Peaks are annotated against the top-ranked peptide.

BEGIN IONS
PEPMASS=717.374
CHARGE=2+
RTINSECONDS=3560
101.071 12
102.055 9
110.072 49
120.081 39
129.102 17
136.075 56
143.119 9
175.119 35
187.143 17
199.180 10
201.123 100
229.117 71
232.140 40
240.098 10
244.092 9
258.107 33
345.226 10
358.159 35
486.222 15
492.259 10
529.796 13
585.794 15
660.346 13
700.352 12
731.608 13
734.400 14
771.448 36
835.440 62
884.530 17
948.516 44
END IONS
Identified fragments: 175.119 (y1+ +R) | 232.140 (y2+ +G) | 345.226 (y3+ +L) | 492.259 (y4+ +M(+15.99)) | 734.400 (y5+ +K(+114.04)) | 835.440 (y6+ +T) | 948.516 (y7+ +L) | 229.117 (b2+ +DL) | 358.159 (b3+ +E) | 486.222 (b4+ +Q) | 700.352 (b6+ +LT) | 771.448 (y6-CH4SO+) | 884.530 (y7-CH4SO+) | 529.796 (y8-H2O++) | 201.123 (a2+) | 240.098 (int. EQ-H2O) | 258.107 (int. EQ) | 101.071 (imm. Q) | 102.055 (imm. E)
Best match: DLEQLTK(+114.04)M(+15.99)LGR - 0.99
Molecular formula: C59H104N18O21S | Theoretical neutral mass: 1432.7344 Da | Bonds covered: 9 of 10 | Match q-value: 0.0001 | Measured neutral mass: 1432.733 Da | Order not fixed by the main ion series: D1-L2

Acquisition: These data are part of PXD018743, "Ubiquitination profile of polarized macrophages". Sample from Mus musculus. Sample conditions: material: macrophages; treatment: interleukin-4; extract: K-ε-GG ubiquitin remnant peptide enrichment. Enzymatic digestion was performed using trypsin. Spectra were recorded on Q Exactive using HCD fragmentation.